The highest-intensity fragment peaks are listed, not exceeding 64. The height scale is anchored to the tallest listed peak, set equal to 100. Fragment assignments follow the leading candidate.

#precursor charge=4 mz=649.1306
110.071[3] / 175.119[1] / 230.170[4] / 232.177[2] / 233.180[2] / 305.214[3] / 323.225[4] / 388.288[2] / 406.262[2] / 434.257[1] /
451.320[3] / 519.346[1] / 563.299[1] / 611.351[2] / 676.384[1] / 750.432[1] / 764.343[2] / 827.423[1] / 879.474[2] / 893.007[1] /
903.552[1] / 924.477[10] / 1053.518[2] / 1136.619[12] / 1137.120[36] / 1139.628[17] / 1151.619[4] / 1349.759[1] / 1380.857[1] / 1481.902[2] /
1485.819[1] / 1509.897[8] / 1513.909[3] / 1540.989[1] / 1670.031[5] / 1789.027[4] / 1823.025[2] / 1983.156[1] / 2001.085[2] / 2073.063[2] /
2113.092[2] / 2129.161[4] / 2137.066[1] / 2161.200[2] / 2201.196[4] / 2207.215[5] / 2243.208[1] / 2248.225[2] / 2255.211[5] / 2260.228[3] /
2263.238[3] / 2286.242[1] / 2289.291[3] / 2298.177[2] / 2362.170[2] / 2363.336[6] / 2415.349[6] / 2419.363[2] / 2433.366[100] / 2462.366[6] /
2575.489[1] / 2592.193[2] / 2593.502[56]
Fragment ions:
  2593.50 precursor
  924.48 y5
  1670.03 b6
  451.32 y1
  305.21 cleaved tag
  611.35 y2
  406.26 a1
  1053.52 y6
  563.30 b2
  1983.16 b9
  434.26 b1
  1485.82 y7
  827.42 y4
  1540.99 b5
  676.38 b3
Peptide candidates:
1. [+304.2071]-EEIK[+304.2071]K[+304.2071]EPSEC[+57.0215]K[+304.2071] (90%)
Chemical formula: C89[13C]28H197N19[15N]8O34S; Share of listed intensity explained: 24%; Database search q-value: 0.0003; Source protein: Calmodulin-regulated spectrin-associated protein 2 (Camsap2, D4AEC2); Species: Rattus norvegicus; Measured neutral mass: 2592.493 Da

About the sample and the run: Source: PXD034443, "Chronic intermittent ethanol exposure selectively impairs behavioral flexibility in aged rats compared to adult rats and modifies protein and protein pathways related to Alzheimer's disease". Sampled organism(s): Rattus norvegicus. Sample details: material: hippocampus; time: aged (70 weeks old at start); tmt mix: ethanol gavage and water gavage rats; fraction: 2. Enzyme used for proteolysis: trypsin. Acquisition instrument: Q Exactive HF.